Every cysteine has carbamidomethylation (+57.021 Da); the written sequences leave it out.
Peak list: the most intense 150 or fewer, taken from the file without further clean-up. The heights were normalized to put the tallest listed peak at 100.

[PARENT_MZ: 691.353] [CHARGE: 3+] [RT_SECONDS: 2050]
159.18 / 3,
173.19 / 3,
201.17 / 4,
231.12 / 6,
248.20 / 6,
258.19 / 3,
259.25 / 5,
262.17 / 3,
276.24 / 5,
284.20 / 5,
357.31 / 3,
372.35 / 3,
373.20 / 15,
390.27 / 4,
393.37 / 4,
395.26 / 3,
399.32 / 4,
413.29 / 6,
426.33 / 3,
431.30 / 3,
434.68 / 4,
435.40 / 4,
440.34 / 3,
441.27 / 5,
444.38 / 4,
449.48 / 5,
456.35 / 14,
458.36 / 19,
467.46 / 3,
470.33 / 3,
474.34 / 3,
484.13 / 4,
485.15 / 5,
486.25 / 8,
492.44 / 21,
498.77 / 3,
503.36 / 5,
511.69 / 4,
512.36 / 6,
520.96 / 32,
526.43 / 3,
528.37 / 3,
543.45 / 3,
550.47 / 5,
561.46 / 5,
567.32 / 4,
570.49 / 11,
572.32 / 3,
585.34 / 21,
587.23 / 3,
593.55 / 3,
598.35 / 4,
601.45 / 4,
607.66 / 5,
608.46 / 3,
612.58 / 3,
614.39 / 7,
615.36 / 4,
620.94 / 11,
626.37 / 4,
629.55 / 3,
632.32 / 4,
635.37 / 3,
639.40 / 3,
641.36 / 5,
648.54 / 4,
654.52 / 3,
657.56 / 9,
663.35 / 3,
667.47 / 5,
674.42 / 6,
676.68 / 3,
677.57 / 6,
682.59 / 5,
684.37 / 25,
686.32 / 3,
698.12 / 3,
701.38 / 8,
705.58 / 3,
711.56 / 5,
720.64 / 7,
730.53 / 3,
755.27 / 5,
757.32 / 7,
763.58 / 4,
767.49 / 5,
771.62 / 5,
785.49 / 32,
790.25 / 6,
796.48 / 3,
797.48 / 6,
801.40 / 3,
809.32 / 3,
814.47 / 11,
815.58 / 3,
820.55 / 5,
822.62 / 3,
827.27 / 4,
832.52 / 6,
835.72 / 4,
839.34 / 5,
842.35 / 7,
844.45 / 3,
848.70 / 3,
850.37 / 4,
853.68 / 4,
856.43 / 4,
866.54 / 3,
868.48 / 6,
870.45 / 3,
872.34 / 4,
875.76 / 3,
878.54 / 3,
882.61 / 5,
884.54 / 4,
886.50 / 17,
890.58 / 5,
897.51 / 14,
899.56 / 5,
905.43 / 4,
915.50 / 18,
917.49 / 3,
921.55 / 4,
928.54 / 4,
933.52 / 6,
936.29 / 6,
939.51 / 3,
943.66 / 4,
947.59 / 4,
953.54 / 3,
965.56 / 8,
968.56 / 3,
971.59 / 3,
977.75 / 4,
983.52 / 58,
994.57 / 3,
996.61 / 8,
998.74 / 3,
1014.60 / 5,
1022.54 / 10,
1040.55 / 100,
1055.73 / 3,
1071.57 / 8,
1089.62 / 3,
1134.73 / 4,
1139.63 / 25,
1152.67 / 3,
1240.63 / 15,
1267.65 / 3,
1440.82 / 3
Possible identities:
1) QFNIESLTVGPTTVEGHSR | 99%
Modifications: none
Explained intensity: 51%
Measured neutral mass: 2071.037 Da
Residues the ladder does not order: Q1-F2, S6-L7, S18-R19
Fragment annotation: 262.17: y2, 399.32: y3, 456.35: y4, 585.34: y5, 684.37: y6, 886.50: y8, 983.52: y9, 492.44: y9(2+), 1040.55: y10, 520.96: y10(2+), 1139.63: y11, 570.49: y11(2+), 1240.63: y12, 620.94: y12(2+), 1440.82: y14, 276.24: b2, 390.27: b3, 503.36: b4, 632.32: b5, 832.52: b7, 933.52: b8, 1089.62: b10, 567.32: y5-18, 868.48: y8-18, 1022.54: y10-18, 258.19: b2-18, 373.20: b3-17, 486.25: b4-17, 701.38: b6-18, 814.47: b7-18, 915.50: b8-18, 1071.57: b10-18, 248.20: a2, 785.49: y7 or y15(2+), 815.58: b7-18 isotope

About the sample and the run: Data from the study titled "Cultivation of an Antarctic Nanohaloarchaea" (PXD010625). Recorded for this sample: run type: fraction series; organism: Candidatus Nanohaloarchaeum antarcticus with Halorubrum lacusprofundi (enrichment co-culture); material: cells (whole cell protein extract); extract: SDS-PAGE gel slice, in-gel trypsin digest; fraction: gel slice below 52 kDa. Digest: trypsin. Mass spectrometer: Orbitrap Fusion Lumos. Low-resolution MS/MS; allow 0.5 m/z on fragment masses.